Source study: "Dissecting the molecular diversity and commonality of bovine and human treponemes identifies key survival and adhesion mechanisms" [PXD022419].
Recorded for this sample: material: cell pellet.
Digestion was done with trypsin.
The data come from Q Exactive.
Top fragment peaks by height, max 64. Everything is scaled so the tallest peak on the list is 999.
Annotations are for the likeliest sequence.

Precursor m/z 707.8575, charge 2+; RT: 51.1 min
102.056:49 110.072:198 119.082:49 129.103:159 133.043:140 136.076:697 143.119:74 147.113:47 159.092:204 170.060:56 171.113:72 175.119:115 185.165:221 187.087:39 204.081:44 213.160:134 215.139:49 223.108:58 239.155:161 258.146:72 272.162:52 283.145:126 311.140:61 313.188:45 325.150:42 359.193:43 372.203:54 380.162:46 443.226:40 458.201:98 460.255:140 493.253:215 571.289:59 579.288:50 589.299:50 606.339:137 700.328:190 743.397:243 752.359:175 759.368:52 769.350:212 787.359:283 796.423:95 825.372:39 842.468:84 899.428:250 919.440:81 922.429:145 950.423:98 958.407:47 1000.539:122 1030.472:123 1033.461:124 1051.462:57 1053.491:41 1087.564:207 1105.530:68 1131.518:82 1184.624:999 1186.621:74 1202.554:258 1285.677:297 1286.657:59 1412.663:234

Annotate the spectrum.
[(175.119, "y1"), (460.255, "y4"), (589.299, "y5"), (752.359, "y6"), (899.428, "y7"), (1030.472, "y8"), (1131.518, "y9"), (1202.554, "y10"), (213.160, "b2"), (443.226, "y4-17"), (571.289, "y5-18"), (185.165, "a2"), (272.162, "int(VAT)"), (102.056, "imm(E)"), (136.076, "imm(Y)")]

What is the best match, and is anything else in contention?
IVATMFYEPSTR
ID confidence: 0.99
Likely interfering peptide: ERGDLESYTC(cam)ASGITPSGTVHIGNFR, charge 4, m/z 706.84; its peaks: b4 458.201, y4 493.253, y5 606.339, b6 700.328, y6 743.397, b7 787.359, y7 842.468, b8 950.423, y9 1000.539, y10 1087.564, y11 1184.624, y12 1285.677